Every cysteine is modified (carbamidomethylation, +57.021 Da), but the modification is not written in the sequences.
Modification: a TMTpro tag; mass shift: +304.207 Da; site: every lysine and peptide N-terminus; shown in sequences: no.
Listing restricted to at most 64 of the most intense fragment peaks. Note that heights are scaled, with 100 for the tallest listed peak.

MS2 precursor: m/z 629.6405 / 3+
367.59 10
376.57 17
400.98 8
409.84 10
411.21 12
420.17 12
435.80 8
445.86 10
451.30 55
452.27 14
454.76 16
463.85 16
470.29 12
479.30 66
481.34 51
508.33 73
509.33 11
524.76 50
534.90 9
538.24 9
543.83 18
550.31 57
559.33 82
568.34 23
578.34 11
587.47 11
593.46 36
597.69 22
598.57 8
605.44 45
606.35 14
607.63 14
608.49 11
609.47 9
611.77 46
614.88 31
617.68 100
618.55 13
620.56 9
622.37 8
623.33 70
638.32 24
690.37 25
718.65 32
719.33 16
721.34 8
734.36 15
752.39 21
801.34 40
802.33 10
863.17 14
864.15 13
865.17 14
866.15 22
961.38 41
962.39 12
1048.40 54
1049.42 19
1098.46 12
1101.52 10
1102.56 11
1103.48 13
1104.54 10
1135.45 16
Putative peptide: FGEYCSSEN[Deamidated]GK
P(correct): 0.99
Alternative assignments: n/a
Modified residues: deamidation on N9
Mass error: -0.9 ppm
Matched intensity: 47%
Bond coverage: 8 of 10
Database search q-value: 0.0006
Organism: Homo sapiens
Residues whose order the peaks leave open: F1-E3
Identified fragments: y1 at 451.30, y2 at 508.33, y3 at 623.33, y4 at 752.39, y5(2+) at 420.17, y6(2+) at 463.85, y7(2+) at 543.83, b3 at 638.32, b4 at 801.34, b5 at 961.38, b6 at 1048.40, b6(2+) at 524.76, b7 at 1135.45, b7(2+) at 568.34, y4-H2O at 734.36, b7-H2O(2+) at 559.33, b5(2+) or a2 at 481.34, b10(2+) or y10(2+) at 718.65, b4 isotope at 802.33, b5 isotope at 962.39, b6 isotope at 1049.42

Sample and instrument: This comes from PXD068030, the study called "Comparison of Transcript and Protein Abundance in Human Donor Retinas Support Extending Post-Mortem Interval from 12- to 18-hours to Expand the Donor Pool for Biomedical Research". The sample comes from Homo sapiens. Conditions of this sample: material: retina (macular punch inferior to fovea); mixed in multiplex: post-mortem interval 12 h and 18 h, 7 donors; fraction: high pH fraction 22% acetonitrile. The sample was digested using trypsin. Measured on Orbitrap Eclipse (CID). Fragment tolerance: 0.5 m/z.